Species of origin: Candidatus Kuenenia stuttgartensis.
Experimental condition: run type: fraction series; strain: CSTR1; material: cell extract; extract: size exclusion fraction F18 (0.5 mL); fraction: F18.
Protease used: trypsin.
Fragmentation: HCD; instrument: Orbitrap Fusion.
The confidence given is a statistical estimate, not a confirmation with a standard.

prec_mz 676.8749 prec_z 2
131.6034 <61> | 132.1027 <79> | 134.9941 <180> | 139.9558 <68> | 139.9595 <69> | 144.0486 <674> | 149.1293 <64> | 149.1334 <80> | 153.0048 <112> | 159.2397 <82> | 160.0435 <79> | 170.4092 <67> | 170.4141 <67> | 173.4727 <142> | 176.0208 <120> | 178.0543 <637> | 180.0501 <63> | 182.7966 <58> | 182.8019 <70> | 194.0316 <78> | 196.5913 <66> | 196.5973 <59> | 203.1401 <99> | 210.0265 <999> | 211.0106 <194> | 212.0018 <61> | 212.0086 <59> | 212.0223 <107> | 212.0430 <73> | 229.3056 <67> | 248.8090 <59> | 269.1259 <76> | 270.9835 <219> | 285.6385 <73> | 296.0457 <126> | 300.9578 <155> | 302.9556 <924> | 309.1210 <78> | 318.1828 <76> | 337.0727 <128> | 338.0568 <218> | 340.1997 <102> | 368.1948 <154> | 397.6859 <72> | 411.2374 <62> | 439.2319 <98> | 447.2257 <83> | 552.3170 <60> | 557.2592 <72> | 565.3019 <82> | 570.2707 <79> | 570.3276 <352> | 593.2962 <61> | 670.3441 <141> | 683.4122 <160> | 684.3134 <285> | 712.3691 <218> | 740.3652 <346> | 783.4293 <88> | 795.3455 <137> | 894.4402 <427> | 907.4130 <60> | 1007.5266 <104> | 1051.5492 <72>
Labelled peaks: 132.1027 (y1) | 203.1401 (y2) | 557.2592 (b6) | 570.3276 (y7) | 670.3441 (b7) | 683.4122 (y8) | 783.4293 (b8) | 1051.5492 (b12)
Rank 1: AAVEEGILPGGGVAL (0.90)
Calculated mass: 1351.7347 Da; Matched intensity: 11%; Backbone bonds with an ion: 6 of 14; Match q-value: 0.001